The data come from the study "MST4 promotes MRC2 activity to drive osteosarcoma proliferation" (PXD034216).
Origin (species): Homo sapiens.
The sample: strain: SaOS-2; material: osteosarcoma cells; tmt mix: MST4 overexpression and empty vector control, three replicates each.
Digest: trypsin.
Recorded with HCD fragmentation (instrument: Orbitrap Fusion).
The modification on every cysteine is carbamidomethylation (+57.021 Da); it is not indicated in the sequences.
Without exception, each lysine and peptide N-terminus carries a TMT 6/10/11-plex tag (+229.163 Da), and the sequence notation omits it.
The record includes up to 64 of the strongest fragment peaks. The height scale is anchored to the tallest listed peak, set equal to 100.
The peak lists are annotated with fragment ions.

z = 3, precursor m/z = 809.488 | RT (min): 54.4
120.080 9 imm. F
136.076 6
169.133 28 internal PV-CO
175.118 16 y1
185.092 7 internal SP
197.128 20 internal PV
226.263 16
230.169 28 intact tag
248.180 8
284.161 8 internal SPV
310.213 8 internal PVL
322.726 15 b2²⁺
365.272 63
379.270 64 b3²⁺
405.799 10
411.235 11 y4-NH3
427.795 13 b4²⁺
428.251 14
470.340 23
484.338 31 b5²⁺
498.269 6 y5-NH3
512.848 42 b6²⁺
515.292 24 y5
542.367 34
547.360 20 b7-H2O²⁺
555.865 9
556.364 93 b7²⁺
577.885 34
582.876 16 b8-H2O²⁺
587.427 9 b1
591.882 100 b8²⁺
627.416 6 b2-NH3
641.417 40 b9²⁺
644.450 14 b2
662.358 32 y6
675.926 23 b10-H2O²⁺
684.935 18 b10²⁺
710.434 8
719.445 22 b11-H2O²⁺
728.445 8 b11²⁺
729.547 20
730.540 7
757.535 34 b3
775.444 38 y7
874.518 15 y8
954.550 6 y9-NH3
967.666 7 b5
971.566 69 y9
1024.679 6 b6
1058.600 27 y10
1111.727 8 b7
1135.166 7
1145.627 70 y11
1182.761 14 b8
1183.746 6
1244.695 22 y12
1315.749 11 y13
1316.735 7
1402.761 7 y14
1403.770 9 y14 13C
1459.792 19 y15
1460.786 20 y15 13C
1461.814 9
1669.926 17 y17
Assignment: KGLPLGSAVSSPVLFSPVGR
Confidence: near certain
Other possibilities: none close
Mods: only the fixed ones; Molecular formula: C106[13C]8H190N26[15N]2O29; Matched intensity: 80%; Bond coverage: 16 of 19; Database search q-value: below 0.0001; Residues whose order the peaks leave open: S16-G19